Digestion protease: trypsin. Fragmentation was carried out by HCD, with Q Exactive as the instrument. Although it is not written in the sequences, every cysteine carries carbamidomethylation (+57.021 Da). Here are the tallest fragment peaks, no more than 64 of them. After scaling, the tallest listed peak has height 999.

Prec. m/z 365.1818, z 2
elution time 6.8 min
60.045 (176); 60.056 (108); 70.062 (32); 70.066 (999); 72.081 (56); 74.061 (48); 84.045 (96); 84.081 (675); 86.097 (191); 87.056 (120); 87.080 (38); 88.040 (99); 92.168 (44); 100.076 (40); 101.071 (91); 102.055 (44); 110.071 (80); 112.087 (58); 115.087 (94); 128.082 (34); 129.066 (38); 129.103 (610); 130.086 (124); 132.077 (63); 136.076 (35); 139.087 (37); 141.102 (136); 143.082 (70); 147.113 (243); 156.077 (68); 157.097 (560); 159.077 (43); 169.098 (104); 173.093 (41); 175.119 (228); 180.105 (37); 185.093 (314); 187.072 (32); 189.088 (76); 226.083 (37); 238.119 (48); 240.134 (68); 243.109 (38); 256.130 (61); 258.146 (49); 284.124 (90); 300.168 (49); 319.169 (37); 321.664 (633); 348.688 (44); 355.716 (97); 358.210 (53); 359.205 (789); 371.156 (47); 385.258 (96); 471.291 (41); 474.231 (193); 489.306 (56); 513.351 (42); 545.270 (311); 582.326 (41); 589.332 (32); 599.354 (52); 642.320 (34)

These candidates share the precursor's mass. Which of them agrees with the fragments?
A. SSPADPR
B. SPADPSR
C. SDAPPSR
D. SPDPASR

Answer: B

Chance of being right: 98%
Assignments: 60.045 [a1], 70.066 [Imm-P], 88.040 [Imm-D], 112.087 [Imm-R-NH3], 141.102 [int. PA-CO], 157.097 [a2], 159.077 [int. AD-CO], 169.098 [int. PA], 175.119 [y1], 185.093 [b2], 187.072 [int. AD], 238.119 [b3-H2O], 256.130 [b3], 284.124 [int. PAD], 321.664 [y6++], 359.205 [y3], 371.156 [b4], 474.231 [y4], 545.270 [y5], 642.320 [y6]